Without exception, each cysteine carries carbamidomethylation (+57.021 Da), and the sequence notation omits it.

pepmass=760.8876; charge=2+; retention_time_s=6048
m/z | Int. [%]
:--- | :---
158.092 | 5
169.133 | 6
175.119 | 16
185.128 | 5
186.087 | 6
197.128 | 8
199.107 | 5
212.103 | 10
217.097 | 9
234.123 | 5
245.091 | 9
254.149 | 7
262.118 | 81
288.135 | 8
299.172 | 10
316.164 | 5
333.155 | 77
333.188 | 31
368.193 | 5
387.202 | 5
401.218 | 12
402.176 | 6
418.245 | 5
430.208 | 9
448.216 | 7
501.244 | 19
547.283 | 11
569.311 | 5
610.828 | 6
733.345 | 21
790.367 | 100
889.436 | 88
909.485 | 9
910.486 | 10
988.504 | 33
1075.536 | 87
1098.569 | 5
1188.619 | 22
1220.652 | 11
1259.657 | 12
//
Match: FNALSVVGGEVDASR 0.99
Formula: C65H105N19O23
Monoisotopic mass: 1519.7631 Da
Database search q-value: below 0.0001
From protein: OmpA domain protein (SPO3631, Q5LMD3)
Measured neutral mass: 1519.761 Da
Peak assignments:
158.092	y1-NH3
175.119	y1
185.128	AL internal
186.087	NA internal
234.123	a2
245.091	b2-NH3
262.118	b2
299.172	NAL internal
316.164	y3-NH3
333.155	b3
333.188	y3
430.208	y4-H2O
448.216	y4
547.283	y5
733.345	y7
790.367	y8
889.436	y9
988.504	y10
1075.536	y11
1188.619	y12
1259.657	y13

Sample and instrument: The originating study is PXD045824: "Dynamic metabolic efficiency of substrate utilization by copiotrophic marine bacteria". The study covers Alteromonas macleodii and Ruegeria pomeroyi DSS-3. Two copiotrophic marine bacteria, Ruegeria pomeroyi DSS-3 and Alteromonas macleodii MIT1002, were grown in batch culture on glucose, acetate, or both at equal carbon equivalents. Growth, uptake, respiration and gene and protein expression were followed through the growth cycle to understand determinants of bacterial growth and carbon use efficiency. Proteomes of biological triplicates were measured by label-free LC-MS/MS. Sample conditions: strain: DSS-3; material: cells; medium: acetate. Protein cleavage by trypsin. Analysis was carried out on Orbitrap Fusion.